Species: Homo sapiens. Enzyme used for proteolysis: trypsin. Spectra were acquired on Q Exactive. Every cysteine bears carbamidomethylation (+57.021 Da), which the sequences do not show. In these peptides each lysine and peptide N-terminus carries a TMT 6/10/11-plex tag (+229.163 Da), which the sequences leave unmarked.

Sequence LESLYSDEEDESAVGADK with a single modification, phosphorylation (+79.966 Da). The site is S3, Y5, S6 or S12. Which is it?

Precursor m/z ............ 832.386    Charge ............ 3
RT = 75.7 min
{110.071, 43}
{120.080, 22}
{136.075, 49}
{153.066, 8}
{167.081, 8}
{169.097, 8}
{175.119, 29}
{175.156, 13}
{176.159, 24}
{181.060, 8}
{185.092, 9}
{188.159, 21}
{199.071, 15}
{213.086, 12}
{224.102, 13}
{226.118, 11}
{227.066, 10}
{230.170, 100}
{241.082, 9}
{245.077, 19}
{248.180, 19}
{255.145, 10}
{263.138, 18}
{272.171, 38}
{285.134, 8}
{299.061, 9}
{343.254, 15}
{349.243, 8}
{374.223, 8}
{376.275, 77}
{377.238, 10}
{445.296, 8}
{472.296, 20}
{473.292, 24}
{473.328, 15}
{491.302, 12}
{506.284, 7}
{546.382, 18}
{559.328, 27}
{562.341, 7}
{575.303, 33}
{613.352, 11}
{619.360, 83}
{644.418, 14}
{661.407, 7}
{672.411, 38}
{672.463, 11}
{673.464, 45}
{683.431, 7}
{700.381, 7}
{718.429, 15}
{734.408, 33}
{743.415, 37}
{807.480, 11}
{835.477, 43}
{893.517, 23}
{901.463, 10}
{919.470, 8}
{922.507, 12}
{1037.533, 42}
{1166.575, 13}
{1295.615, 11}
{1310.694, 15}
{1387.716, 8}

On the basis of b6+ at 922.507, b7+ at 1037.533 and b8+ at 1166.575, the site that fits is S12, not S6. Ion evidence (b5+ at 835.477, b7+ at 1037.533 and b8+ at 1166.575) fits S12, not Y5. There is a fit between b4+ at 672.411, b5+ at 835.477 and b7+ at 1037.533 and S12, and none between b4+ at 672.411, b5+ at 835.477 and b7+ at 1037.533 and S3. Assigned site S12: LESLYSDEEDES[+79.9663]AVGADK.

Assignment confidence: 0.99
Fragment ions: y1+ at 376.28 | y2+ at 491.30 | y3+ at 562.34 | y4+ at 619.36 | y5+ at 718.43 | b1+ at 343.25 | b2+ at 472.30 | b3+ at 559.33 | b4+ at 672.41 | b5+ at 835.48 | b6+ at 922.51 | b7+ at 1037.53 | b8+ at 1166.58 | b9+ at 1295.62 | y2-H2O+ at 473.29 | a4+ at 644.42 | a5+ at 807.48 | Y immonium at 136.08 | intact tag at 230.17